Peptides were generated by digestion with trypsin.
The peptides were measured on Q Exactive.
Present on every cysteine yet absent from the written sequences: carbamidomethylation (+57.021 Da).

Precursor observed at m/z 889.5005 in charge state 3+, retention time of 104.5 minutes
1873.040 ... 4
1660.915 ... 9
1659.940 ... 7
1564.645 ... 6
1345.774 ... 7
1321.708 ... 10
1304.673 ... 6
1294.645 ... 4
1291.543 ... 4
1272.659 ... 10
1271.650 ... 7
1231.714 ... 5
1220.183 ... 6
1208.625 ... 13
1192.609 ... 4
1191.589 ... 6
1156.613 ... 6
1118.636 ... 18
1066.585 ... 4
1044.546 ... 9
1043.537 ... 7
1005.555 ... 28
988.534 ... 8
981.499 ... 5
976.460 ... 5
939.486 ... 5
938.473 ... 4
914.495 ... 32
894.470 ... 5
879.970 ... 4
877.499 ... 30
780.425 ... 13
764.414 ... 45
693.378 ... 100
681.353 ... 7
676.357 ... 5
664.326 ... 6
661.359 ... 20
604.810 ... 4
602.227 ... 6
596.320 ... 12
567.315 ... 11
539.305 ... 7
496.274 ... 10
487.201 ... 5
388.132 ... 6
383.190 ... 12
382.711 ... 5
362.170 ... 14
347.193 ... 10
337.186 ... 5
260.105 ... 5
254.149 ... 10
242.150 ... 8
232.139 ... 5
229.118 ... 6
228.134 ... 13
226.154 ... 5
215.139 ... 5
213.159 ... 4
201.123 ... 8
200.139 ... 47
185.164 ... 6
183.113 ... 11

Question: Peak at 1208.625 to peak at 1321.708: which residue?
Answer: The spacing comes out at 113.083. That corresponds to leucine or isoleucine (L/I), residue mass 113.084.

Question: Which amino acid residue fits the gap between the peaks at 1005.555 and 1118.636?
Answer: The residue matching the gap of 113.081 is leucine or isoleucine (L/I), residue mass 113.084.

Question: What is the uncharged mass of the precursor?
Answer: A neutral mass of 2665.480 Da follows from (m/z − 1.00728) × 3.

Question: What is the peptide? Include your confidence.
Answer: NIPGVELANVNSLNLLQLAPGGHLGR (98%)

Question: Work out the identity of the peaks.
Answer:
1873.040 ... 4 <y18>
1660.915 ... 9 <?>
1659.940 ... 7 <y16>
1564.645 ... 6 <?>
1345.774 ... 7 <y13>
1321.708 ... 10 <b13>
1304.673 ... 6 <b13-NH3>
1294.645 ... 4 <?>
1291.543 ... 4 <?>
1272.659 ... 10 <?>
1271.650 ... 7 <?>
1231.714 ... 5 <?>
1220.183 ... 6 <y24^2>
1208.625 ... 13 <b12>
1192.609 ... 4 <?>
1191.589 ... 6 <b12-NH3>
1156.613 ... 6 <?>
1118.636 ... 18 <y11>
1066.585 ... 4 <?>
1044.546 ... 9 <?>
1043.537 ... 7 <?>
1005.555 ... 28 <y10>
988.534 ... 8 <y10-NH3>
981.499 ... 5 <?>
976.460 ... 5 <?>
939.486 ... 5 <?>
938.473 ... 4 <?>
914.495 ... 32 <?>
894.470 ... 5 <?>
879.970 ... 4 <?>
877.499 ... 30 <y9>
780.425 ... 13 <?>
764.414 ... 45 <y8>
693.378 ... 100 <y7>
681.353 ... 7 <?>
676.357 ... 5 <y7-NH3>
664.326 ... 6 <?>
661.359 ... 20 <?>
604.810 ... 4 <?>
602.227 ... 6 <?>
596.320 ... 12 <y6>
567.315 ... 11 <int. PGVELA>
539.305 ... 7 <y5>
496.274 ... 10 <int. PGVEL>
487.201 ... 5 <?>
388.132 ... 6 <?>
383.190 ... 12 <int. PGVE>
382.711 ... 5 <y8^2>
362.170 ... 14 <?>
347.193 ... 10 <y7^2>
337.186 ... 5 <?>
260.105 ... 5 <?>
254.149 ... 10 <int. PGV>
242.150 ... 8 <int. LQ>
232.139 ... 5 <y2>
229.118 ... 6 <int. VE>
228.134 ... 13 <b2>
226.154 ... 5 <?>
215.139 ... 5 <?>
213.159 ... 4 <?>
201.123 ... 8 <int. SL>
200.139 ... 47 <a2>
185.164 ... 6 <?>
183.113 ... 11 <int. SL-H2O>

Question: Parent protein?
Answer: Large ribosomal subunit protein uL4 C-terminal domain-containing protein (PANT1444_LOCUS7470, A0A7S0EDW9), residues 221 to 246.

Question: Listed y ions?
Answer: y2, y5, y6, y7, y8, y9, y10, y11, y13, y16, y18 and y24.